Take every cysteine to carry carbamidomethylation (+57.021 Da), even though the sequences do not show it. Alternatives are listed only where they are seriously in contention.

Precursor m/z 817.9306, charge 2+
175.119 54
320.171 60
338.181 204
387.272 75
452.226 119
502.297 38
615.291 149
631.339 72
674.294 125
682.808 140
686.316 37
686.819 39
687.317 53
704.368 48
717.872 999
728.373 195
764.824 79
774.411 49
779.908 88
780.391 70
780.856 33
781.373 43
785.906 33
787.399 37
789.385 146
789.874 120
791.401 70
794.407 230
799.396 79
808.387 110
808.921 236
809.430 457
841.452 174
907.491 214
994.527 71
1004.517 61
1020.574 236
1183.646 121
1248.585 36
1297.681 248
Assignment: SLHNYLLYEDVLR (firm, 99%)
Elemental formula: C75H115N19O22
Mass error: +0.1 ppm
Stretches of unproven order: V11-L12
Fragment assignments:
717.87	y11^2
809.43	prec-17^2
1297.68	y10
1020.57	y8
808.92	prec-18^2
794.41	y6
907.49	y7
338.18	b3
728.37	b6
841.45	b7
615.29	b5
1183.65	y9
452.23	b4
387.27	y3
631.34	y5
1004.52	b8
320.17	b3-18
175.12	y1
774.41	y12^2
502.30	y4
1248.59	b10

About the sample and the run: Conditions of this sample: run type: standard. Fragmented using HCD. No biological sample was used; the peptides were synthesised.